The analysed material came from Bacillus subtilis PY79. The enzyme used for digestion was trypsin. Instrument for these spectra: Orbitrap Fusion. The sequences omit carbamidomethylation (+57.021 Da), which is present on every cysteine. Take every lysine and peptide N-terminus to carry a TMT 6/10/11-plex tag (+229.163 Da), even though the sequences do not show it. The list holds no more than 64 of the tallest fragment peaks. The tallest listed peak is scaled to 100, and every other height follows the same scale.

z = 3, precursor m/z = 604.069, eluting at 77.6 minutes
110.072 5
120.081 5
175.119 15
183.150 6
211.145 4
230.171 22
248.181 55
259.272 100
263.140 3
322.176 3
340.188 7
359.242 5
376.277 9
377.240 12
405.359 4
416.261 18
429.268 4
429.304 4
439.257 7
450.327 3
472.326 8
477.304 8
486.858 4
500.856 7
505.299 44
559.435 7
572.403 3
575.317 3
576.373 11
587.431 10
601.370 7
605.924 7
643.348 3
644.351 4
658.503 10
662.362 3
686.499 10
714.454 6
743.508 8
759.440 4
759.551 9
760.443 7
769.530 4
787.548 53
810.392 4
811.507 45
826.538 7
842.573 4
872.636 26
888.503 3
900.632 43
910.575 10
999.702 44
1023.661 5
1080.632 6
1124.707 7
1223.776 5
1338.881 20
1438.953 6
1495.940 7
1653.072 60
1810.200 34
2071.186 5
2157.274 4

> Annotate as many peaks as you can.
y1 +R at 175.119, y4 +VVV at 472.326, y5 +E at 601.370, y6 +L at 714.454, y7 +P at 811.507, y8 +V at 910.575, y9 +I at 1023.661, y10 +T at 1124.707, y11 +V at 1223.776, b1 +K at 587.431, b2 +V at 686.499, b3 +T at 787.548, b4 +I at 900.632, b5 +V at 999.702, b8 +PLE at 1338.881, b3-H2O at 769.530, a1 at 559.435, a2 at 658.503, a3 at 759.551, a4 at 872.636, precursor at 1810.200, internal PLE-H2O at 322.176, internal PLE at 340.188, internal VPLE at 439.257, cleaved tag at 230.171

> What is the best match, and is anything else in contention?
KVTIVPLEVVVR
ID confidence: confident, 99%

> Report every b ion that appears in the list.
b1, b2, b3, b4, b5 and b8.

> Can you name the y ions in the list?
y1, y4, y5, y6, y7, y8, y9, y10 and y11.

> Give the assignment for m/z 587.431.
m/z 587.431 is labelled b1, which refers to the first residue (K), charge 1+.

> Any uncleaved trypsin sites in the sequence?
1 left uncut: after K1.